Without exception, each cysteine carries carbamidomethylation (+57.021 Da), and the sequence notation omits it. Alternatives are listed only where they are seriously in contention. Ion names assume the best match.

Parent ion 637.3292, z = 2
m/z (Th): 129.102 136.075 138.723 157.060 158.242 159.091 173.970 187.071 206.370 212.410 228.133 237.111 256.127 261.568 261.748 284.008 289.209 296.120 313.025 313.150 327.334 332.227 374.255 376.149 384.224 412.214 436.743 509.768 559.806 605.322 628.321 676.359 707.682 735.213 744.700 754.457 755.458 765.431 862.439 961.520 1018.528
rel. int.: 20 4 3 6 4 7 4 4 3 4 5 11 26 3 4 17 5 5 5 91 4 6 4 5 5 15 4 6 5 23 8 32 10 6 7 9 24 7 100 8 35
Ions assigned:
* 332.227 = y3
* 605.322 = y6
* 676.359 = y7
* 862.439 = y8
* 1018.528 = y10
* 509.768 = y10^2
* 157.060 = b1
* 256.127 = b2
* 313.150 = b3
* 412.214 = b4
* 129.102 = y1-H2O
* 296.120 = b3-NH3
* 228.133 = a2
* 384.224 = a4
* 628.321 = prec-H2O^2
* 187.071 = internal GE
* 159.091 = imm(W)
Potential peptides:
- [+42.0106]-NVGVWASGEGKK [99%]
Calculated mass: 1272.6463 Da | Intensity explained: 71% | Protein's organism: Homo sapiens | Measured neutral mass: 1272.644 Da | Residues whose order the peaks leave open: S7-E9, G10-K12

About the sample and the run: Source organism: Homo sapiens. Digestion enzyme: trypsin. Fragmentation technique: HCD.